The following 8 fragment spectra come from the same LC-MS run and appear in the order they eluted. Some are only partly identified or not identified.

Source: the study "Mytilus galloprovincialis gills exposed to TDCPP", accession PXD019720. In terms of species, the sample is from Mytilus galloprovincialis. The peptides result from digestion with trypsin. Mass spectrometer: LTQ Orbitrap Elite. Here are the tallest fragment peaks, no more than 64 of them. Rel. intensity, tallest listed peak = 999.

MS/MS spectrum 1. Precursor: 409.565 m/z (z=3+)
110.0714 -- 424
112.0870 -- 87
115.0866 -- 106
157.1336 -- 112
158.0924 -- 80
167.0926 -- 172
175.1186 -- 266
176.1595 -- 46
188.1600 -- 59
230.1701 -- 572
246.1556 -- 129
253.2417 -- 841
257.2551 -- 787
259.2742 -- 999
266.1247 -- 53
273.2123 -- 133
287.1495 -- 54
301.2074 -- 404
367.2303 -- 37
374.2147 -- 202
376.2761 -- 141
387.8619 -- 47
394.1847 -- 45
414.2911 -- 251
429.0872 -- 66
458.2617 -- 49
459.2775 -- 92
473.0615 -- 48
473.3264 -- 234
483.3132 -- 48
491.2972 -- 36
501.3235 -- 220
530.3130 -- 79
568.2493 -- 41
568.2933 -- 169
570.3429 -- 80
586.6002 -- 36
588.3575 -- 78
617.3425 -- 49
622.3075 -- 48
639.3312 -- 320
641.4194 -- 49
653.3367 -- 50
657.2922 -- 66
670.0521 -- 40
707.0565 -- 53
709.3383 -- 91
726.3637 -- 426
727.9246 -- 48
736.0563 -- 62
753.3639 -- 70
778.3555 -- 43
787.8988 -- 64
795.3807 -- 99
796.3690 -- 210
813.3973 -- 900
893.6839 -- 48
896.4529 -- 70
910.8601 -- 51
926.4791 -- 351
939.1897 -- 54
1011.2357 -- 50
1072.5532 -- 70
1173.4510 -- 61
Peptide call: (+229.16)-ALSSAH(+57.02)QAR
Conf.: probable, 90%
Peak identities: {"813.3973": "y7+", "230.1701": "intact tag", "726.3637": "y6+", "110.0714": "imm(H)", "301.2074": "b1+", "926.4791": "y8+", "639.3312": "y5+", "175.1186": "y1+", "414.2911": "b2+", "473.3264": "a3+", "501.3235": "b3+", "796.3690": "y7-NH3+", "374.2147": "y3+", "568.2933": "y4+", "273.2123": "a1+", "246.1556": "y2+", "795.3807": "y7-H2O+", "709.3383": "y6-NH3+", "112.0870": "imm(R-NH3)", "570.3429": "b4-H2O+", "158.0924": "y1-NH3+", "588.3575": "b4+", "266.1247": "internal-AH(+57.02)", "483.3132": "b3-H2O+", "622.3075": "y5-NH3+", "394.1847": "internal-AH(+57.02)Q"}

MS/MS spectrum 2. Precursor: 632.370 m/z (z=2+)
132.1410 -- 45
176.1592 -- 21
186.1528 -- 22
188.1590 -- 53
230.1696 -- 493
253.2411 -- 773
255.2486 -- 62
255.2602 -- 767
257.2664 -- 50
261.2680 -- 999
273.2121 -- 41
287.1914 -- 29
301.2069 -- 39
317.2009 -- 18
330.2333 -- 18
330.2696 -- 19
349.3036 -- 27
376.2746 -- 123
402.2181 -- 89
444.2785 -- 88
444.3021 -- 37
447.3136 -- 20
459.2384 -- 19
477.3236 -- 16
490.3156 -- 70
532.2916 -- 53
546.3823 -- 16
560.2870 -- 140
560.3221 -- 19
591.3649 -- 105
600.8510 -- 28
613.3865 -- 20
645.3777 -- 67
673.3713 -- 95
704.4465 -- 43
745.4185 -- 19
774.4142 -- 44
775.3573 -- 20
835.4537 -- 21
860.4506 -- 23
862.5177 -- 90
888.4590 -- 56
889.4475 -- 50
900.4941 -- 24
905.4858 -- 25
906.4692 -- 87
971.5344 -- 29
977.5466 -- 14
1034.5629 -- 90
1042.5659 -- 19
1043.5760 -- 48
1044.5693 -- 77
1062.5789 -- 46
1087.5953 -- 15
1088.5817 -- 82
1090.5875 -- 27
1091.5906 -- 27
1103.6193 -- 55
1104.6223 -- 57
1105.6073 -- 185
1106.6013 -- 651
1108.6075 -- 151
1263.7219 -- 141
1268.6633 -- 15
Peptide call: (+229.16)-GN(+0.98)GTITNK(+229.16)
Conf.: probable, 90%
Peak identities: {"230.1696": "intact tag", "1263.7219": "precursor+", "560.2870": "b4+", "376.2746": "y1+", "591.3649": "y3+", "673.3713": "b5+", "862.5177": "y6+", "402.2181": "b2+", "490.3156": "y2+", "645.3777": "a5+", "888.4590": "b7+", "532.2916": "a4+", "774.4142": "b6+", "704.4465": "y4+", "287.1914": "b1+", "459.2384": "b3+", "977.5466": "y7+"}

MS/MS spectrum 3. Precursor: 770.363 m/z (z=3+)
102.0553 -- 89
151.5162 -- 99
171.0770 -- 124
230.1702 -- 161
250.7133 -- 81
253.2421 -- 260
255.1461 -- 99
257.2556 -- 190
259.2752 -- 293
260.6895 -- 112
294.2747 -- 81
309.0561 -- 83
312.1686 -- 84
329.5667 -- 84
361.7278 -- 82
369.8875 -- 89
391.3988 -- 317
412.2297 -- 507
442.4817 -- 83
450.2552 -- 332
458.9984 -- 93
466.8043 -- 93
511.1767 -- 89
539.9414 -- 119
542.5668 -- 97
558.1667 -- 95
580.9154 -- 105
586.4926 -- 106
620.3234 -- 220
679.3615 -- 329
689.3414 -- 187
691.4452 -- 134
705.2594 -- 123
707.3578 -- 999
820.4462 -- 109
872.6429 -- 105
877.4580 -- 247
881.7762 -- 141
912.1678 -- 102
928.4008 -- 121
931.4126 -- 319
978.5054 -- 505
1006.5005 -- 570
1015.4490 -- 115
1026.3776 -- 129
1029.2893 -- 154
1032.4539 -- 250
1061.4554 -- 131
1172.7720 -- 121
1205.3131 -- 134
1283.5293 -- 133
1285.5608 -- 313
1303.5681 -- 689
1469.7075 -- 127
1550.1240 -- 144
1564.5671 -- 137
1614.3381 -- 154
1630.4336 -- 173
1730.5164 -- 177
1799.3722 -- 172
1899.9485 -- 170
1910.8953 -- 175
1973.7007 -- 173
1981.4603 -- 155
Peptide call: (+229.16)-GYP(+15.99)GSIGEP(+15.99)GTTGEEGETGPR
Conf.: possible, 40%
Peak identities: {"707.3578": "b5+", "1303.5681": "y13+", "1006.5005": "b8+", "412.2297": "y4-H2O+", "978.5054": "a8+", "450.2552": "b2+", "679.3615": "a5+", "931.4126": "y9+", "1285.5608": "y13-H2O+", "1032.4539": "y10+", "877.4580": "b7+", "620.3234": "b4+", "689.3414": "b5-H2O+", "230.1702": "intact tag", "171.0770": "internal-P(+15.99)G", "1015.4490": "y10-NH3+", "820.4462": "b6+", "255.1461": "y2-NH3+", "102.0553": "imm(E)", "312.1686": "y3-NH3+"}

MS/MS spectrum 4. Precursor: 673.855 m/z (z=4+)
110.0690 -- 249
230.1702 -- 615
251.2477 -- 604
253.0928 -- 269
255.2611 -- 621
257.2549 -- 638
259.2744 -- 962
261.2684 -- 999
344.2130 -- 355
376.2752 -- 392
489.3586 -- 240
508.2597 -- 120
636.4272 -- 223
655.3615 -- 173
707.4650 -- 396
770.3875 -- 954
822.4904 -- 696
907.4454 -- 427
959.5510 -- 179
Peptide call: (+229.16)-NPVDDHHDAPIVGHHDAFLK(+229.16)
Conf.: confident, 99%
Peak identities: {"770.3875": "b5+", "822.4904": "y5+", "230.1702": "intact tag", "907.4454": "b6+", "707.4650": "y4+", "376.2752": "y1+", "344.2130": "b1+", "253.0928": "internal-DH", "110.0690": "imm(H)", "489.3586": "y2+", "636.4272": "y3+", "959.5510": "y6+", "655.3615": "b4+"}

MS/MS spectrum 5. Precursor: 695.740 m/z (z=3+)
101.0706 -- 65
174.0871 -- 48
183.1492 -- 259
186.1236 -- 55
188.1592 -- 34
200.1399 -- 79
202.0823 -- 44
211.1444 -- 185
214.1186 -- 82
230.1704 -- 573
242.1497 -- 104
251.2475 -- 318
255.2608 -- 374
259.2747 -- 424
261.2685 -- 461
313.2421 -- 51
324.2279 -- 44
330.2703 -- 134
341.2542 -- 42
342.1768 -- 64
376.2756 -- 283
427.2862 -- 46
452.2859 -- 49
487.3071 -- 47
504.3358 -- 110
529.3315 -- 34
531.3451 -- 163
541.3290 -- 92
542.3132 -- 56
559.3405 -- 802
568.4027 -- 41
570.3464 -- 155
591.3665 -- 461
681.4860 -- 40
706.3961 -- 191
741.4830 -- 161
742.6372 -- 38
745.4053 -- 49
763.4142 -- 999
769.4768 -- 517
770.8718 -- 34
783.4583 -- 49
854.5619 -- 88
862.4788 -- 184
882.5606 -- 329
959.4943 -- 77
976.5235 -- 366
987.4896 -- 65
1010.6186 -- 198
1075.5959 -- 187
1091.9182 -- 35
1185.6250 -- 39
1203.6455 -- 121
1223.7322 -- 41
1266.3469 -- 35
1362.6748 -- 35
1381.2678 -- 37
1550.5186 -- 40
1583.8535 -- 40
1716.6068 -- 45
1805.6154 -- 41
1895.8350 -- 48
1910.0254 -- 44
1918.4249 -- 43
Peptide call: NSK(+229.16)PIIQVNVGDSQK(+229.16)
Conf.: confident, 99%
Peak identities: {"763.4142": "y5+", "559.3405": "b3+", "230.1704": "intact tag", "769.4768": "b5+", "591.3665": "y3+", "976.5235": "y7+", "882.5606": "b6+", "376.2756": "y1+", "183.1492": "internal-PI-CO", "1010.6186": "b7+", "706.3961": "y4+", "1075.5959": "y8+", "211.1444": "internal-PI", "862.4788": "y6+", "531.3451": "a3+", "741.4830": "a5+", "1203.6455": "y9+", "504.3358": "y2+", "242.1497": "internal-IQ", "541.3290": "b3-H2O+", "854.5619": "a6+", "214.1186": "internal-VN", "959.4943": "y7-NH3+", "101.0706": "imm(Q)", "342.1768": "internal-QVN", "542.3132": "b3-NH3+", "186.1236": "internal-VN-CO", "745.4053": "y5-H2O+", "452.2859": "internal-PIIQ", "174.0871": "a2+", "487.3071": "y2-NH3+", "202.0823": "b2+", "324.2279": "internal-PII", "1223.7322": "b9+", "568.4027": "internal-K(+229.16)PI", "681.4860": "internal-K(+229.16)PII"}

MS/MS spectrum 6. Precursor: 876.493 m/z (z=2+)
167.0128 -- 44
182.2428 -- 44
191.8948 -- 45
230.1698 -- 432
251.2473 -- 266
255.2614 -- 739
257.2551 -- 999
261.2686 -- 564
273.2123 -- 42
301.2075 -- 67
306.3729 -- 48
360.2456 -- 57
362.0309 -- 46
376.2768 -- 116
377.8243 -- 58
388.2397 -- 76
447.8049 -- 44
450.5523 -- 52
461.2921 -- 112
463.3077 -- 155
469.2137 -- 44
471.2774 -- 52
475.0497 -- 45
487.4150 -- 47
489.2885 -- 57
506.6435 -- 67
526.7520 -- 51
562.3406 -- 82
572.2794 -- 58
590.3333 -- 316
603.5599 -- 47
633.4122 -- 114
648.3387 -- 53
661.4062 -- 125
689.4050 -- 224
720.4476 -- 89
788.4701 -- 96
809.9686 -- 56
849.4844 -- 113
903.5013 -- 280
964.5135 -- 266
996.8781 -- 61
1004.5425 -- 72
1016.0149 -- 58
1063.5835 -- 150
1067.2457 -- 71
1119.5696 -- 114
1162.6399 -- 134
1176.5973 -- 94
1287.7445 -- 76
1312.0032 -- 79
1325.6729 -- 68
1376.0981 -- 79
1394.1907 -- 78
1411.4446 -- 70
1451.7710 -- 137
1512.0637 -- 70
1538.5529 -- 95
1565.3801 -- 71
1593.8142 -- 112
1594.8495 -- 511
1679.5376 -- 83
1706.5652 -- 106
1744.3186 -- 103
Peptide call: (+229.16)-ASTTVVDESGISK(+229.16)
Conf.: likely, 75%
Peak identities: {"230.1698": "intact tag", "590.3333": "b4+", "903.5013": "b7+", "964.5135": "y7+", "689.4050": "b5+", "463.3077": "y2+", "1063.5835": "y8+", "1451.7710": "y12+", "1162.6399": "y9+", "661.4062": "a5+", "376.2768": "y1+", "633.4122": "y4+", "1119.5696": "b9+", "849.4844": "y6+", "461.2921": "a3+", "788.4701": "b6+", "1176.5973": "b10+", "720.4476": "y5+", "562.3406": "a4+", "388.2397": "b2+", "301.2075": "b1+", "360.2456": "a2+", "489.2885": "b3+", "471.2774": "b3-H2O+", "273.2123": "a1+"}

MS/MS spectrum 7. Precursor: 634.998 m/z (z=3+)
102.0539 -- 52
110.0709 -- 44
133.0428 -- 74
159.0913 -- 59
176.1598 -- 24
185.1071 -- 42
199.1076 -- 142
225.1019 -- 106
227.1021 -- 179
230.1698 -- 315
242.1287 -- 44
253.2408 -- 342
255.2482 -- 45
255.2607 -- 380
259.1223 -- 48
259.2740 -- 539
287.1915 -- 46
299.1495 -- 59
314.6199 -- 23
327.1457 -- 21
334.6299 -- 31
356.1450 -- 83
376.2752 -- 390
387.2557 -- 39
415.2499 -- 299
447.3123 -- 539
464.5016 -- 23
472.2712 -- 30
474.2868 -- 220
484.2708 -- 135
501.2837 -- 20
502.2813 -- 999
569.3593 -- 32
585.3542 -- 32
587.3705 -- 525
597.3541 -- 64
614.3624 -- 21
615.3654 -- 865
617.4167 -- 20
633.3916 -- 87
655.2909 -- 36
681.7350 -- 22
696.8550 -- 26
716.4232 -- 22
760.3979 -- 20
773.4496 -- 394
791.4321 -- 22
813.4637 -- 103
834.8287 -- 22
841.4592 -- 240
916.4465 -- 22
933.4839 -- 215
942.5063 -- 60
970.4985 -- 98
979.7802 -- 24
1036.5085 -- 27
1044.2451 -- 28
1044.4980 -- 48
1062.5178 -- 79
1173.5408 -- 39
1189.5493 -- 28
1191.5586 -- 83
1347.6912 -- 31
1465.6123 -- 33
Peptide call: (+229.16)-GQSLPEEC(+57.02)GT(-18.01)WAK(+229.16)
Conf.: probable, 90%
Peak identities: {"502.2813": "b3+", "615.3654": "b4+", "447.3123": "y2+", "587.3705": "a4+", "773.4496": "y5+", "376.2752": "y1+", "230.1698": "intact tag", "415.2499": "b2+", "841.4592": "b6+", "474.2868": "a3+", "933.4839": "y6+", "227.1021": "internal-PE", "199.1076": "internal-PE-CO", "484.2708": "b3-H2O+", "813.4637": "a6+", "970.4985": "b7+", "633.3916": "y3+", "1191.5586": "y8+", "356.1450": "internal-PEE", "1062.5178": "y7+", "133.0428": "imm(C(cam))", "597.3541": "b4-H2O+", "942.5063": "a7+", "159.0913": "imm(W)", "102.0539": "imm(E)", "287.1915": "b1+", "387.2557": "a2+", "916.4465": "y6-NH3+", "716.4232": "y4+", "327.1457": "internal-GT(-18.01)W"}

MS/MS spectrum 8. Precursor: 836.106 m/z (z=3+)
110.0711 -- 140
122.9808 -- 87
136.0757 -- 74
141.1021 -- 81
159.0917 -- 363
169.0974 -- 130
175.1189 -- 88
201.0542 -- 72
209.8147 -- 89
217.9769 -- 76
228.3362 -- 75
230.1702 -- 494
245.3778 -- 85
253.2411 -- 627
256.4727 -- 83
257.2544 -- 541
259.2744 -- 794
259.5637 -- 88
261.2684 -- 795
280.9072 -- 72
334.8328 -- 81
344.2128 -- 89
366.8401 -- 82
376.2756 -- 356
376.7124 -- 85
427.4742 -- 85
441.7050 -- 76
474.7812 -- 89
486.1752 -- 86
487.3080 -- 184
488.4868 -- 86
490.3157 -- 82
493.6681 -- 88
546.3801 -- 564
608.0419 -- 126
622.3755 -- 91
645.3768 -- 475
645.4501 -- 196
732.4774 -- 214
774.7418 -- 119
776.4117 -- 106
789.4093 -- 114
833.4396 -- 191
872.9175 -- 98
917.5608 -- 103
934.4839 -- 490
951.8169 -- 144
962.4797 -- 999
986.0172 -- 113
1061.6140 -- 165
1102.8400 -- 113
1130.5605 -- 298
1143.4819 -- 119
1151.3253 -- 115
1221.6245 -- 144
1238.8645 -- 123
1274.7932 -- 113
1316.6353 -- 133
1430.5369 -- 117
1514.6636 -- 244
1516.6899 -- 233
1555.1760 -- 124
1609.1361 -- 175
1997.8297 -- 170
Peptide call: K(+229.16)ESAMGEPAWEGSGQSVGLK(+229.16)
Conf.: confident, 99%
Peak identities: {"962.4797": "b7+", "546.3801": "y3+", "230.1702": "intact tag", "934.4839": "a7+", "645.3768": "b4+", "159.0917": "imm(W)", "376.2756": "y1+", "1130.5605": "b9+", "732.4774": "y5+", "645.4501": "y4+", "833.4396": "b6+", "487.3080": "b2+", "1061.6140": "y9+", "1316.6353": "b10+", "776.4117": "b5+", "917.5608": "y7+"}